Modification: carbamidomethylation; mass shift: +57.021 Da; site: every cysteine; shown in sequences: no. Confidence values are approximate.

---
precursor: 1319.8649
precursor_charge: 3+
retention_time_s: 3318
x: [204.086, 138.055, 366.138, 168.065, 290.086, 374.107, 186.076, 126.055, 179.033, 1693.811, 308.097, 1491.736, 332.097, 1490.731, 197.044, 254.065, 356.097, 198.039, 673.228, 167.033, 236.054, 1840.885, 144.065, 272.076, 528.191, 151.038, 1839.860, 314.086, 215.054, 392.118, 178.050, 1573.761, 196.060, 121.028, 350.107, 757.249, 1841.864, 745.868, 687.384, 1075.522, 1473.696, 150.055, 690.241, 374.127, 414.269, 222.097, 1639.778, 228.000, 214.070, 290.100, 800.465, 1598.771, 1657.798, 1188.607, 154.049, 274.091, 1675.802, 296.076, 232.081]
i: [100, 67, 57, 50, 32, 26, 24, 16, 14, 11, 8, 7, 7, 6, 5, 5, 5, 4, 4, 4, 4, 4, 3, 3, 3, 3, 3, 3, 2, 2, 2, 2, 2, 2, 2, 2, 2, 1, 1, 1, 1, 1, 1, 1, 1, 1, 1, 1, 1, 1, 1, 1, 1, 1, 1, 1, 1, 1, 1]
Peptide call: NSTLCDLCIGPLK plus an N-glycan near 2465 Da; its composition is open, taking the precursor as the M+2 isotope peak
Confidence in the match: highly likely, 90%
Also possible: none in contention
Fragment annotation: y4 at 414.269, y6 at 687.384, y7 at 800.465, y9 at 1075.522, y10 at 1188.607, ox HexNAc fragment at 138.055, ox HexNAc fragment at 144.065, ox HexNAc-2H2O at 168.065, ox HexNAc-H2O at 186.076, ox HexNAc at 204.086, ox NeuAc-H2O at 274.091, ox NeuGc-H2O at 290.086, ox NeuGc at 308.097, ox HexHexNAc at 366.138, ox Hex2HexNAc at 528.191, Y0++ at 745.868, Y0 at 1490.731, Y1 at 1693.811, Y0 isotope at 1491.736

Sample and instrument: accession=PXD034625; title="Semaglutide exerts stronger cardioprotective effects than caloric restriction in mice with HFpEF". The sample was sourced from Mus musculus. Experimental condition: material: blood plasma. The peptides result from digestion with trypsin. For these spectra the fragmentation method was HCD.